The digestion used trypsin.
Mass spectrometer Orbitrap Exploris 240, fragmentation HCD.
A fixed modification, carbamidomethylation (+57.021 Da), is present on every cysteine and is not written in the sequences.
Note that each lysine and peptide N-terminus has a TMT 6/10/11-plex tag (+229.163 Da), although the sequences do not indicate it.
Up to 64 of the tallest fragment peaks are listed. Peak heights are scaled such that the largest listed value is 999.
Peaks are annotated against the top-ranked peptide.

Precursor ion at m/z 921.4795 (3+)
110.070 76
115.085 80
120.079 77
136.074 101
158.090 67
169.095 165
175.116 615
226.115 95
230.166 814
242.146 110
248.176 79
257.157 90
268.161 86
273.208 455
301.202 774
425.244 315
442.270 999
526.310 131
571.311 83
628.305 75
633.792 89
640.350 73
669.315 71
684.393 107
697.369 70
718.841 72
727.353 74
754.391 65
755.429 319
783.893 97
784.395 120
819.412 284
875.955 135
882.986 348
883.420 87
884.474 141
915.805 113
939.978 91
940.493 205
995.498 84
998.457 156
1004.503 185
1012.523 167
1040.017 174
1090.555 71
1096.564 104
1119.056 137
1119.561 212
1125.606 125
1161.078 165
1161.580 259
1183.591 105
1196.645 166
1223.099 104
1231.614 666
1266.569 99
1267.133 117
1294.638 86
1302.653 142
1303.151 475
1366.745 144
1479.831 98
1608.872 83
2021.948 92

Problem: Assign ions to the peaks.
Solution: 158.090 [y1-17], 169.095 [int PA], 175.116 [y1], 226.115 [int PQ], 230.166 [tag ion], 242.146 [int LQ], 257.157 [y2-17], 268.161 [int PAV], 273.208 [a1], 301.202 [b1], 425.244 [y4-17], 442.270 [y4], 526.310 [b3], 571.311 [y5], 633.792 [b11-17^2], 640.350 [b5], 684.393 [y6], 697.369 [b6], 718.841 [b13-17^2], 727.353 [b13^2], 754.391 [b7], 755.429 [y7], 783.893 [b14^2], 784.395 [b14^2 iso1], 819.412 [b15^2], 875.955 [b16^2], 882.986 [y16^2], 884.474 [y8], 915.805 [prec-17^3], 939.978 [b17^2], 940.493 [y17^2], 995.498 [y9-17], 998.457 [b9], 1004.503 [b18^2], 1012.523 [y9], 1040.017 [b19^2], 1090.555 [y21^2], 1096.564 [b20^2], 1119.056 [y22^2], 1119.561 [y22^2 iso1], 1125.606 [y10], 1161.078 [b21^2], 1161.580 [b21^2 iso1], 1196.645 [y11], 1223.099 [y24-17^2], 1231.614 [y24^2], 1266.569 [b11-17], 1366.745 [y13], 1479.831 [y14], 1608.872 [y15]

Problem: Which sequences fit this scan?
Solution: APQGGGGEDRELGLALQEALEPAVR
Confidence: 99%